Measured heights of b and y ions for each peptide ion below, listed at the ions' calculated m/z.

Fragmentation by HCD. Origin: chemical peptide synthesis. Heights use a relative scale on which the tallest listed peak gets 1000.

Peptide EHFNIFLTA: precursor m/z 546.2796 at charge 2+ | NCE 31
{191.103, 810} [y2] {267.109, 220} [b2] {414.177, 170} [b3] {528.220, 280} [b4] {641.304, 850} [b5]
{788.373, 1000} [b6] {901.457, 300} [b7]

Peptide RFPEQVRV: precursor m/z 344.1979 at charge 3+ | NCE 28
{118.086, 120} [y1] {201.118, 30} [b3++] {274.187, 190} [y2] {304.177, 1000} [b2] {373.256, 280} [y3]
{501.314, 240} [y4] {530.272, 180} [b4] {630.357, 40} [y5]

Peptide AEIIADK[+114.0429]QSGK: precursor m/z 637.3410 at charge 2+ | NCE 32
{147.113, 40} [y1] {201.087, 520} [b2] {204.134, 30} [y2] {291.166, 70} [y3] {314.171, 440} [b3]
{419.225, 60} [y4] {424.217, 20} [y7++] {427.255, 30} [b4] {480.759, 100} [y8++] {537.301, 70} [y9++]
{661.363, 150} [y5] {776.390, 270} [y6] {847.427, 1000} [y7] {960.511, 530} [y8] {1073.595, 190} [y9]

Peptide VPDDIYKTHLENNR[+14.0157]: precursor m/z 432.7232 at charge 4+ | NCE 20
{434.570, 10} [y10+++] {511.255, 40} [y12+++] {543.606, 1000} [y13+++] {546.263, 10} [y4] {594.810, 20} [y9++]
{708.865, 30} [y11++] {766.379, 30} [y12++]